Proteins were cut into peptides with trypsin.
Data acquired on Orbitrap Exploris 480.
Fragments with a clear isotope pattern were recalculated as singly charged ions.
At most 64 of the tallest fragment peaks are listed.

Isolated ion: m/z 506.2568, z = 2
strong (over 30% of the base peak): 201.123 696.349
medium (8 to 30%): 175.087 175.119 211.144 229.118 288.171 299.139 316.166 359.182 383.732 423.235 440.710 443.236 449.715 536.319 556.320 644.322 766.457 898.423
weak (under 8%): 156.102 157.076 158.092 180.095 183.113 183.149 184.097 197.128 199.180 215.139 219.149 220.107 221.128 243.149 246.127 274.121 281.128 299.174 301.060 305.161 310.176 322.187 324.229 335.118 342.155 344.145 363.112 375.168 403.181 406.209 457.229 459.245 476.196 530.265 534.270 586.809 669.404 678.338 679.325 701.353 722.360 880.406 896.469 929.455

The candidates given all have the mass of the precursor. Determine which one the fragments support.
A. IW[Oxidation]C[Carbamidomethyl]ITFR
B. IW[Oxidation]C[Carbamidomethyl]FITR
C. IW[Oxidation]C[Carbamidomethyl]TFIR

A = IW[Oxidation]C[Carbamidomethyl]ITFR.

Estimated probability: 90%
Marked peaks: {"y1-NH3": 158.09, "y1": 175.12, "int. IT-H2O": 197.13, "int. IT": 215.14, "int. C[Carbamidomethyl]I-CO": 246.13, "int. C[Carbamidomethyl]I": 274.12, "a2": 288.17, "y2-NH3": 305.16, "b2": 316.17, "y2": 322.19, "int. W[Oxidation]C[Carbamidomethyl]-CO": 335.12, "int. W[Oxidation]C[Carbamidomethyl]": 363.11, "int. C[Carbamidomethyl]IT": 375.17, "y3-NH3": 406.21, "y3": 423.24, "y6-H2O++": 440.71, "y6++": 449.72, "b3": 476.20, "y4": 536.32, "y5-H2O": 678.34, "y5-NH3": 679.33, "y5": 696.35, "y6-H2O": 880.41, "y6": 898.42}